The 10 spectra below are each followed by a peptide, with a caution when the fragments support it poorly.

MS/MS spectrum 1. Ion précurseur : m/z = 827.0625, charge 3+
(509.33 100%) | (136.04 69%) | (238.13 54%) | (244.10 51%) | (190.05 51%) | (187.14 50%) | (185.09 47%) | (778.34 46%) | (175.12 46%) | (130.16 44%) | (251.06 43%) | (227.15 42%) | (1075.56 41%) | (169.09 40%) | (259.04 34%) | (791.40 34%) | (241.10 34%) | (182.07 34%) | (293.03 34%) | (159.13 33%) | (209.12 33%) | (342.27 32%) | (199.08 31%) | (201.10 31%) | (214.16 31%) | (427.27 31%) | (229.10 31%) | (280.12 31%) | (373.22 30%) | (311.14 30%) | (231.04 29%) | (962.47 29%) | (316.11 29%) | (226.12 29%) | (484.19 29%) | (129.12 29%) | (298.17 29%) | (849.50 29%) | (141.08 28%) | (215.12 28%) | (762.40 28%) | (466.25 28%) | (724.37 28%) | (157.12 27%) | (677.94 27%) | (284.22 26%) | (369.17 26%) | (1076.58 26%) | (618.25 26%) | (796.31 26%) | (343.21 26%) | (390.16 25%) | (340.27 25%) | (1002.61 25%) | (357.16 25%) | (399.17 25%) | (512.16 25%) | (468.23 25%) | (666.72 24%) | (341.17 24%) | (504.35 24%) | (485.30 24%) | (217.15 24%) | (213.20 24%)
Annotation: no ion series assigned
Proposed sequence: unknown

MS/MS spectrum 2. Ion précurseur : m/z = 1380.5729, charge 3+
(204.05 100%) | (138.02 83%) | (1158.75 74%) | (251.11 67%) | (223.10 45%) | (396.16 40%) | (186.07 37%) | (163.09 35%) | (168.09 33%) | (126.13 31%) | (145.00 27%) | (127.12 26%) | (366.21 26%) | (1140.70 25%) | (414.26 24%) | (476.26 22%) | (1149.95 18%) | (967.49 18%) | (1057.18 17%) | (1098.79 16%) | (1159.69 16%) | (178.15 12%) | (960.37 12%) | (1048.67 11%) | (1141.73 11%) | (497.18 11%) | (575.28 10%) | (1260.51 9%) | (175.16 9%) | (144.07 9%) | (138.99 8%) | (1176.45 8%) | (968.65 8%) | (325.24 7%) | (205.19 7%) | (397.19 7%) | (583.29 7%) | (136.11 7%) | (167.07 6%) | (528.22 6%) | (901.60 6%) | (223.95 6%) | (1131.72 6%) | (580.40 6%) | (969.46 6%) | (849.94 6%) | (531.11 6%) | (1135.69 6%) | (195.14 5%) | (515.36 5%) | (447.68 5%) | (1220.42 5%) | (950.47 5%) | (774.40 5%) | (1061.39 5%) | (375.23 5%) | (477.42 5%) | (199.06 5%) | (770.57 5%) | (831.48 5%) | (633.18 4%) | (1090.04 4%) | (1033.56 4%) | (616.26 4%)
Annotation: no ion series assigned
Proposed sequence: not identified

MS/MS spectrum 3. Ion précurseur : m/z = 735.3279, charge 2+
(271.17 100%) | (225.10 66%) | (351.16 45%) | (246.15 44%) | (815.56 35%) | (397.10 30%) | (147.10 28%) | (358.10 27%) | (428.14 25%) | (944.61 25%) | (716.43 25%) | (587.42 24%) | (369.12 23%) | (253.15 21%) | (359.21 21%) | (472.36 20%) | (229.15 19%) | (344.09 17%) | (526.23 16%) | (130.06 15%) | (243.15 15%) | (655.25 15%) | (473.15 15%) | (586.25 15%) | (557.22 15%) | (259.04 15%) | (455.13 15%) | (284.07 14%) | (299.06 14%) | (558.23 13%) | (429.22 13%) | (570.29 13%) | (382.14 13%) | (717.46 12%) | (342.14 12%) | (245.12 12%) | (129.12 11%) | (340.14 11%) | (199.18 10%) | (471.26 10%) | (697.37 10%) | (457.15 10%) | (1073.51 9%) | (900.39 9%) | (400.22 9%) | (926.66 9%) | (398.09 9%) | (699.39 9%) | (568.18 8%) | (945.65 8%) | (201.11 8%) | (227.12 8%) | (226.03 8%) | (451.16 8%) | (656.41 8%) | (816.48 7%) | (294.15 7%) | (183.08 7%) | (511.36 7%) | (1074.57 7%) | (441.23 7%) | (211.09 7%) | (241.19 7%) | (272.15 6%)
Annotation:
ion	m/z
y1	147.10
y7	716.43
y8	815.56
y9	944.61
y10	1073.51
b3	397.10
b4	526.23
b5	655.25
y1-H2O	129.12
y1-NH3	130.06
y7-NH3	699.39
b3-H3PO4	299.06
b4-H3PO4	428.14
b5-H3PO4	557.22
a3	369.12
b3 isotope	398.09
y7 isotope	717.46
y8 isotope	816.48
y9 isotope	945.65
y10 isotope	1074.57
Proposed sequence: NT[Phospho]TEEVGSPAKEK (0.90); alternatively NTT[Phospho]EEVGSPAKEK (0.05)
The site of the modification is ambiguous.
PTMs: phosphorylation on T2

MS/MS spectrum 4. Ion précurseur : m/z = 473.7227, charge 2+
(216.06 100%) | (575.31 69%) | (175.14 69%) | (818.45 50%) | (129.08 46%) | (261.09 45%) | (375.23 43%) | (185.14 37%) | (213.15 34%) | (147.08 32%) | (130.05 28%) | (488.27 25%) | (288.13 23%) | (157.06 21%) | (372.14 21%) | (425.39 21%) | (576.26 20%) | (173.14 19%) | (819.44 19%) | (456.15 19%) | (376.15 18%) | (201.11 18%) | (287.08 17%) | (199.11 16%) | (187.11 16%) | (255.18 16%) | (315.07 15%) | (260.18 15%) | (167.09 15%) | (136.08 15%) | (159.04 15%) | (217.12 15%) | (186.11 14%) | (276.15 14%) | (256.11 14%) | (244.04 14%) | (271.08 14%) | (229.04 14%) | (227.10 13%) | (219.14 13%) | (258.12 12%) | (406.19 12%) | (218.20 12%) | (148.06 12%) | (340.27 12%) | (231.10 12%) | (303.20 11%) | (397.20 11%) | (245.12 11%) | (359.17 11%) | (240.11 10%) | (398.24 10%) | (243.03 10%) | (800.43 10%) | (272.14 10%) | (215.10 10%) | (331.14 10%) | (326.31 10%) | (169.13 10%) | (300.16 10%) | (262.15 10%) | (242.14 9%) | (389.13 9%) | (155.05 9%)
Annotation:
ion	m/z
y1	175.14
y2	288.13
y3	375.23
y4	488.27
y5	575.31
y6	818.45
b2	129.08
b3	372.14
y1-H2O	157.06
y5 isotope	576.26
y6 isotope	819.44
Proposed sequence: GAY[Phospho]SLSIR (0.95)
PTMs: phosphorylation on Y3

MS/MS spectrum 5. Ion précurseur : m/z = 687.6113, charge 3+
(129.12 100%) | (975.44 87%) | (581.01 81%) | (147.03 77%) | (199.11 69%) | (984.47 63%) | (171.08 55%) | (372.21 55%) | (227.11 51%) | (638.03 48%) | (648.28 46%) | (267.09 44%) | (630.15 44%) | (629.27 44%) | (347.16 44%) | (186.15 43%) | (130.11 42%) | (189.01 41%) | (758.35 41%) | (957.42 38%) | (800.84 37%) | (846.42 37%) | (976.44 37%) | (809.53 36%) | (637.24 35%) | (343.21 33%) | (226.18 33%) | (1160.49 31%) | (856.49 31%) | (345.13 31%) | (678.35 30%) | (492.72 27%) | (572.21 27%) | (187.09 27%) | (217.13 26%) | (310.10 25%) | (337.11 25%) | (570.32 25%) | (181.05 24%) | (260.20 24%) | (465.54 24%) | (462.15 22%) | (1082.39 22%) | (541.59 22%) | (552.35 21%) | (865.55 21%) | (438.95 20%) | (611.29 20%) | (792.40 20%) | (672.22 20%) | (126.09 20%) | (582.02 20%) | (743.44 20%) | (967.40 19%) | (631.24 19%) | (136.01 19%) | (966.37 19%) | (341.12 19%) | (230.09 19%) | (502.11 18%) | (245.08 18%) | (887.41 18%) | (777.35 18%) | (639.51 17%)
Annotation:
ion	m/z
y1	147.03
y2	260.20
y3	347.16
y4	462.15
y6	648.28
y7	777.35
y11(2+)	630.15
y17(2+)	966.37
b2	217.13
y1-H2O	129.12
y8-H3PO4	846.42
y10-H3PO4(2+)	552.35
b6-H2O	672.22
a2	189.01
Proposed sequence: ESEDNDLGKES[Phospho]EGEDSLK (0.99)
PTMs: phosphorylation on S11

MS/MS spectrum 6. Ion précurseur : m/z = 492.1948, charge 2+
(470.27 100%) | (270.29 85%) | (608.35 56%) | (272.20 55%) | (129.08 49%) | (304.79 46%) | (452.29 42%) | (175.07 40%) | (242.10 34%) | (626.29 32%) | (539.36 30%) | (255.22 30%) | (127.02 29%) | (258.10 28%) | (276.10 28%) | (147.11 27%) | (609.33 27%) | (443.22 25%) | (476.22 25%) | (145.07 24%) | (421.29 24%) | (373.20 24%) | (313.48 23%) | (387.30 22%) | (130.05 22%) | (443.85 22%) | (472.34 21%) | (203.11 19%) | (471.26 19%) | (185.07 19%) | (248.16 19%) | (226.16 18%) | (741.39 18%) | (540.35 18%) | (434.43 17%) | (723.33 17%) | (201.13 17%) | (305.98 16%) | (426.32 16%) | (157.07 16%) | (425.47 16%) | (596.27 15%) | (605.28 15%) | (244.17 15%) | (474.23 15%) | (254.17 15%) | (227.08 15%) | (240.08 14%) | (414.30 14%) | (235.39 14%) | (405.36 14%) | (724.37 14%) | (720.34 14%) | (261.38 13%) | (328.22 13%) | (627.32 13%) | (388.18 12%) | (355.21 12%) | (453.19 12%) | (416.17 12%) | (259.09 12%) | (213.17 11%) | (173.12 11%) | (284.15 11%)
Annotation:
ion	m/z
y1	175.07
y2	272.20
y3	373.20
y4	470.27
b2	145.07
y1-H2O	157.07
y2-H2O	254.17
y3-H2O	355.21
y5-H3PO4	539.36
y5-H3PO4(2+)	270.29
y6-H3PO4	626.29
y7-H3PO4	741.39
b2-H2O	127.02
b3-H2O	242.10
b5-H3PO4	416.17
precursor-H3PO4(2+)	443.22
y4 isotope	471.26
y6-H3PO4 isotope	627.32
Proposed sequence: GSDSS[Phospho]PTPR (0.85); alternatively GSDS[Phospho]SPTPR (0.10)
The site of the modification is ambiguous.
PTMs: phosphorylation on S5

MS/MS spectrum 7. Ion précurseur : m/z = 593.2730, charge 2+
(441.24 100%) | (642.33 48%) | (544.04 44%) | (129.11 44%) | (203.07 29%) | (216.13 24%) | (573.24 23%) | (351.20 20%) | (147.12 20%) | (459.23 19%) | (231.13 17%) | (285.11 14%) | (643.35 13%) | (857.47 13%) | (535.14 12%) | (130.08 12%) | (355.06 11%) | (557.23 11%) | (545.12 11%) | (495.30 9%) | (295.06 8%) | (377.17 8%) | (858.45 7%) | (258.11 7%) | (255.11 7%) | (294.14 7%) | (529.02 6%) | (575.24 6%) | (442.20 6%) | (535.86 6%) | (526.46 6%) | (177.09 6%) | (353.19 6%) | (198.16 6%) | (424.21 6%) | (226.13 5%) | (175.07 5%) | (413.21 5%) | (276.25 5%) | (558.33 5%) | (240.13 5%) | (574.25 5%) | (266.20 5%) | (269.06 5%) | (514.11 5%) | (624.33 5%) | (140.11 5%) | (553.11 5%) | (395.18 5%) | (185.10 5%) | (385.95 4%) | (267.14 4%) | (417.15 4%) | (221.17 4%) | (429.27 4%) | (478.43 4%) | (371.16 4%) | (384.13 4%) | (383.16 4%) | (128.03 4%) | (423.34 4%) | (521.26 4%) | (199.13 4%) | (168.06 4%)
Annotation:
ion	m/z
y1	147.12
y2	276.25
y3	377.17
b2	231.13
y1-H2O	129.11
y2-H2O	258.11
y4-NH3	459.23
y6-H3PO4	642.33
y8-H3PO4	857.47
a2	203.07
precursor-H3PO4(2+)	544.04
y8-H3PO4 isotope	858.45
Proposed sequence: TESKPS[Phospho]VTEK (0.90)
PTMs: phosphorylation on S6

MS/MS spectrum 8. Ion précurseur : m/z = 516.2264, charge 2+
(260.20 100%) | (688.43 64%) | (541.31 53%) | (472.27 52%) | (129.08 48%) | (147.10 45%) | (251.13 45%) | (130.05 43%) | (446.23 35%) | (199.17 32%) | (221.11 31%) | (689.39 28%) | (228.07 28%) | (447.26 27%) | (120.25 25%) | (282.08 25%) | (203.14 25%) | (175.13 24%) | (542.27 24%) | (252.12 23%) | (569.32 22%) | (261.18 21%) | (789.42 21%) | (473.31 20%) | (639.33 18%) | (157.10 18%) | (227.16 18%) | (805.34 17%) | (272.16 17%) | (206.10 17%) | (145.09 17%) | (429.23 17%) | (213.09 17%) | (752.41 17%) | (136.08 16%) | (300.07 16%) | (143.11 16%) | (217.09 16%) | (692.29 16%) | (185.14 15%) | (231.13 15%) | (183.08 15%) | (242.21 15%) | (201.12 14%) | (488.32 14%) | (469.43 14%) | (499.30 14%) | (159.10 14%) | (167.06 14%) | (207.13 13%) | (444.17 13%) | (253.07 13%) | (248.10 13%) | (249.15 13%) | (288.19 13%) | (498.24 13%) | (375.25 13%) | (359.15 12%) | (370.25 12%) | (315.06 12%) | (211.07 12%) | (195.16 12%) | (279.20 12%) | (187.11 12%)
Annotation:
ion	m/z
y1	147.10
y2	260.20
y3	375.25
y4	472.27
y5	639.33
b2	145.09
y1-H2O	129.08
y2-H2O	242.21
y5-H3PO4	541.31
y6-H3PO4	688.43
y7-H3PO4	789.42
b3-H2O	228.07
imm. F	120.25
y4 isotope	473.31
y5-H3PO4 isotope	542.27
y6-H3PO4 isotope	689.39
Proposed sequence: GSTFS[Phospho]PDLK (0.98)
PTMs: phosphorylation on S5

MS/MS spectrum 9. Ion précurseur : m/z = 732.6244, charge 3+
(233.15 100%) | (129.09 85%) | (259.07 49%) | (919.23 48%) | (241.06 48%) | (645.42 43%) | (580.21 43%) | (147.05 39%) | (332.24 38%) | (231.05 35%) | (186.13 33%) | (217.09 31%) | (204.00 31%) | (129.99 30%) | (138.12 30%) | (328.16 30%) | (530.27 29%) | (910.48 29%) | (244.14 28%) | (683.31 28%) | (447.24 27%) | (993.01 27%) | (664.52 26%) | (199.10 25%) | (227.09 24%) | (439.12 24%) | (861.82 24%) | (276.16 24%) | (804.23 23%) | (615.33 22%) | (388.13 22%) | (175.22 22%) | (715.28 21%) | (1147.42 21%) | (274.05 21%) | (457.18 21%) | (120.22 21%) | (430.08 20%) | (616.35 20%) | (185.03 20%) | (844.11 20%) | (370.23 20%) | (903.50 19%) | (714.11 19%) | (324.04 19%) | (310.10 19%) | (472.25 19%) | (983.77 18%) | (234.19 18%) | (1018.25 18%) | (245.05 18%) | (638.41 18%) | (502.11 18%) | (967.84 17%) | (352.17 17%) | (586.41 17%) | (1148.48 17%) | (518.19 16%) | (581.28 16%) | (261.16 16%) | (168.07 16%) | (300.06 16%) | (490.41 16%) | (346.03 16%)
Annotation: no ion series assigned
Proposed sequence: no reliable match

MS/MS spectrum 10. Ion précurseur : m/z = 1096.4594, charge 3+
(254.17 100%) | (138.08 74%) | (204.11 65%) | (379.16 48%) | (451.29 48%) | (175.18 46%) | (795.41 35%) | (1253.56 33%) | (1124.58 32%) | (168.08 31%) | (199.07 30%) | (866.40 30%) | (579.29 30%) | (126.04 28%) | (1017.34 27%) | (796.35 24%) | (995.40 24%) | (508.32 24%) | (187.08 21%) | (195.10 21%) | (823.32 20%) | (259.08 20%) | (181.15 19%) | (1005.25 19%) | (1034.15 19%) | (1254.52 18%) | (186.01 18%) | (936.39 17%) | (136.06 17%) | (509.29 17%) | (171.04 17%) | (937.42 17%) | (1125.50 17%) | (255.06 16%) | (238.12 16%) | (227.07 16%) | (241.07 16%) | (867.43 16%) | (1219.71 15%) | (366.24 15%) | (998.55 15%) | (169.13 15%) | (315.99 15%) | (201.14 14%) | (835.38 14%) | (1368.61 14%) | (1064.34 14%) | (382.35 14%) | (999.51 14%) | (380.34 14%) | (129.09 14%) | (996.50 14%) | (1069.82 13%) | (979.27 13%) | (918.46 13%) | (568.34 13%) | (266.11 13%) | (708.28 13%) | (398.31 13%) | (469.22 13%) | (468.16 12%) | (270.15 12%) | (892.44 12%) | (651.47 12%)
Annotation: no ion series assigned
Proposed sequence: none found

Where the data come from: Source species: Mus musculus. Source instrument: Orbitrap Fusion Lumos. MS2 resolution: low (0.5 m/z tolerance).